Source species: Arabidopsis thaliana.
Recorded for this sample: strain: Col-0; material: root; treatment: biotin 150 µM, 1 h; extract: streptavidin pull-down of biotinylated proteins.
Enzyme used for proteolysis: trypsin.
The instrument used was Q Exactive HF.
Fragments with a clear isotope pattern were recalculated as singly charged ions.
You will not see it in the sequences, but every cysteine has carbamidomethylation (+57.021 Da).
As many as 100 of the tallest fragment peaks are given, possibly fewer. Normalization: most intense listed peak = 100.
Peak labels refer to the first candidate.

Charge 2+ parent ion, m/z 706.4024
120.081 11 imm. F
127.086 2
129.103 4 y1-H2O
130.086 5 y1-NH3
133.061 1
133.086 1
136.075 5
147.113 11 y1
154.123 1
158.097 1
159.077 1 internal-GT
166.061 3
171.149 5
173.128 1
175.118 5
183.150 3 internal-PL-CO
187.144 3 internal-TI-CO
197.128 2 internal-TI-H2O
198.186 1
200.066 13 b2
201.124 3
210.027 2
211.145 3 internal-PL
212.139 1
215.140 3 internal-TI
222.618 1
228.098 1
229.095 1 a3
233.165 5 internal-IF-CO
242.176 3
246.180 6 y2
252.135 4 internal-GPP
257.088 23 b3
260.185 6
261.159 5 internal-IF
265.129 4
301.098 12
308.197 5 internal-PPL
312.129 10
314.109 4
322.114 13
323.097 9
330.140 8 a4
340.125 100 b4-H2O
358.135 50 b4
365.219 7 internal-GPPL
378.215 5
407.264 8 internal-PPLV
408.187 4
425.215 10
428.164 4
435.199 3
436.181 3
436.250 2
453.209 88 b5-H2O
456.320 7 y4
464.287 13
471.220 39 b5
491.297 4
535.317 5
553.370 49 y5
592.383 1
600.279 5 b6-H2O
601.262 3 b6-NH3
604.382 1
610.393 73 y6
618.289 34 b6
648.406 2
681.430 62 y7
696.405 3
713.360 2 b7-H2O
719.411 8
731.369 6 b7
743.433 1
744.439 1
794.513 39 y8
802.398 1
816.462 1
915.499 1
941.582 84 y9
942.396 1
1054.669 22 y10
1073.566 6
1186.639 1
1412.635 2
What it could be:
* (+27.99)-GNGTIFLAGPPLVK, probability 90%
PTMs: formylation on the N-terminus; Calculated mass: 1410.7871 Da; Mass error: +2.2 ppm; Bond coverage: 11 of 13; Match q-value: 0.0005; Measured neutral mass: 1410.790 Da